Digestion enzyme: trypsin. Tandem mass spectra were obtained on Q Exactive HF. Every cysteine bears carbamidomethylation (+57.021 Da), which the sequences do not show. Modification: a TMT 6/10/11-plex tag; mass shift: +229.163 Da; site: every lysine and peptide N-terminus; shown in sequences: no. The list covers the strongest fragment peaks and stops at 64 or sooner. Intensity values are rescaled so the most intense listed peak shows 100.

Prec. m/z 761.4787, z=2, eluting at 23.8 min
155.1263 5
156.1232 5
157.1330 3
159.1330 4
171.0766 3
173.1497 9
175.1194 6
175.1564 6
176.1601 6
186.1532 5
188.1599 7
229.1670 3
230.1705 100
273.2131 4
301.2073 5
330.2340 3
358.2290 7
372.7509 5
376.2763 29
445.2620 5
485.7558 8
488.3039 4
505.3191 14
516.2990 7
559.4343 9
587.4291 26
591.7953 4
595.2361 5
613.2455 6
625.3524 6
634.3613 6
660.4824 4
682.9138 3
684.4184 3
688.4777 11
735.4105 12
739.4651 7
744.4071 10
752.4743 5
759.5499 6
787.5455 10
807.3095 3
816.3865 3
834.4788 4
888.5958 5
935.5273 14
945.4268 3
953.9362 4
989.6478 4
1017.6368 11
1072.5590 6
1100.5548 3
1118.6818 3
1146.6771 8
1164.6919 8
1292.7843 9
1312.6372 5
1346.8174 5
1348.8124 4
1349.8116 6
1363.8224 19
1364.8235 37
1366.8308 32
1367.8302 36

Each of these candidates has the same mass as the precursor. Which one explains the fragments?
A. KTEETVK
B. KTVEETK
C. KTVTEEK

C
How many b and y ions match? 6 for A, 8 for B and 12 for C.

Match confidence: 0.99
Peak identities: 230.1705 whole tag, 376.2763 y1, 587.4291 b1, 935.5273 y6, 505.3191 y2, 735.4105 y4, 1017.6368 b5, 688.4777 b2, 787.5455 b3, 559.4343 a1, 1146.6771 b6, 759.5499 a3, 634.3613 y3, 888.5958 b4, 752.4743 precursor-H2O^2, 834.4788 y5, 660.4824 a2, 989.6478 a5, 1118.6818 a6